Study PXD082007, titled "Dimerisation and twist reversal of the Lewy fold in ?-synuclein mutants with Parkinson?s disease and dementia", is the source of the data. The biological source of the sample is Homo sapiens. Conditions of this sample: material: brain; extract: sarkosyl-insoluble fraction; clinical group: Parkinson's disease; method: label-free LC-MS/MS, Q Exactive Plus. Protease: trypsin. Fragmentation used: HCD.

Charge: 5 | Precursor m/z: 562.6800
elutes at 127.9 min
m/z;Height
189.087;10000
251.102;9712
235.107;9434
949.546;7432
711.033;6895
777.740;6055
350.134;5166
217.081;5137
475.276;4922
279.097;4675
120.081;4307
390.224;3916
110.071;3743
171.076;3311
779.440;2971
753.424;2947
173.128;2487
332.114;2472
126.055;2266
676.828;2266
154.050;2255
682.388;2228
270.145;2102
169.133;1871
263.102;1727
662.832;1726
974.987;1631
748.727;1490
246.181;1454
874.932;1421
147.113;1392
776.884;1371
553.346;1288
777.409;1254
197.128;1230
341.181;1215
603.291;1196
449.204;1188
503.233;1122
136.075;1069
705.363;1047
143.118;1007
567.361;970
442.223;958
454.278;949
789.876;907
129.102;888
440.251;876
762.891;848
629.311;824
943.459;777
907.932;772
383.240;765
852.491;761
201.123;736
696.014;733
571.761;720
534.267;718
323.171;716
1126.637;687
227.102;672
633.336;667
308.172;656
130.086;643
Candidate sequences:
#1 SEDFSLPAYMDRRDHPLPEVAHVK, 99%
Mods: none
Elemental formula: C124H189N35O38S
Calculated mass: 2808.3653 Da
Precursor error: -0.6 ppm
Matched intensity: 39%
Bonds covered: 12 of 23
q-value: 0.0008
From protein: Cytochrome c oxidase subunit 4 isoform 1, mitochondrial (COX4I1, P13073)
Species: Homo sapiens
Precursor neutral mass: 2808.364 Da
Interpreted peaks:
  110.071 immonium H
  120.081 immonium F
  129.102 y1-H2O
  130.086 y1-NH3
  136.075 immonium Y
  147.113 y1
  189.087 a2
  217.081 b2
  246.181 y2
  308.172 int VAH
  383.240 y3
  390.224 y7^2+
  454.278 y4
  534.267 int PEVAH
  553.346 y5
  633.336 int PEVAHV
  682.388 y6
  711.033 y18^3+
  748.727 y19^3+
  777.740 y20^3+
  779.440 y7
  1126.637 y10
Likely co-fragmented peptide: DYAVSTVPVADGLHLK, 3+, precursor 562.30. Ions: b2 279.097, b3 350.134, b4 449.204, y5 567.361, y7 753.424, y8 852.491, y9 949.546